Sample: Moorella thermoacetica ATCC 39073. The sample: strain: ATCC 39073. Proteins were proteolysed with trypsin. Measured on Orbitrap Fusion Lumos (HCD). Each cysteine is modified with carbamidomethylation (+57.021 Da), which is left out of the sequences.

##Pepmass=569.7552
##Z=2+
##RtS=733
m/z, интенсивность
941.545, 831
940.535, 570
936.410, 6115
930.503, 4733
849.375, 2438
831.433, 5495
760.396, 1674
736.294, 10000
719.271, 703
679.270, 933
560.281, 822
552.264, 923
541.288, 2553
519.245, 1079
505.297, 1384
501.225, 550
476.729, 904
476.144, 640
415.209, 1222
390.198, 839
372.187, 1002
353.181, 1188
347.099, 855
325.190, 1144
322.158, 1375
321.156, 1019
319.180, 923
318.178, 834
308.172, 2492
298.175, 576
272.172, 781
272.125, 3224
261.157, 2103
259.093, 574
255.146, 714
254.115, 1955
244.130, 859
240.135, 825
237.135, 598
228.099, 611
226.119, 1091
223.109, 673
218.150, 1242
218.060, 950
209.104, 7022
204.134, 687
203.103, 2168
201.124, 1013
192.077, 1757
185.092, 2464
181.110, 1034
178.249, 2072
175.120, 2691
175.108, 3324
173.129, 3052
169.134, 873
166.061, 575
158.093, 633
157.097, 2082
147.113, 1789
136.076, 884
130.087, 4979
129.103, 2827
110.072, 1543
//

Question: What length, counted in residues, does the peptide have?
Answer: Its length is 10 residues.

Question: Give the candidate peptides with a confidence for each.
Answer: TTSIGCEENK, 99%

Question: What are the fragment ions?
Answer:
147.113 y1
261.157 y2
390.198 y3
519.245 y4
679.270 y5
736.294 y6
849.375 y7
936.410 y8
203.103 b2
129.103 y1-18
130.087 y1-17
244.130 y2-17
372.187 y3-18
501.225 y4-18
719.271 y6-17
185.092 b2-18
272.125 b3-18
175.108 a2
347.099 internal GCE
476.144 internal GCEE

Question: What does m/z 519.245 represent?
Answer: Peak m/z 519.245 -> y4: the last 4 residues (EENK), charge 1+.

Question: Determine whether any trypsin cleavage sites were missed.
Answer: No missed sites.

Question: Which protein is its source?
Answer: Metalloprotease TldD (Moth_1542, Q2RI88), residues 32 to 41; it is shared, with other genes numbering 1.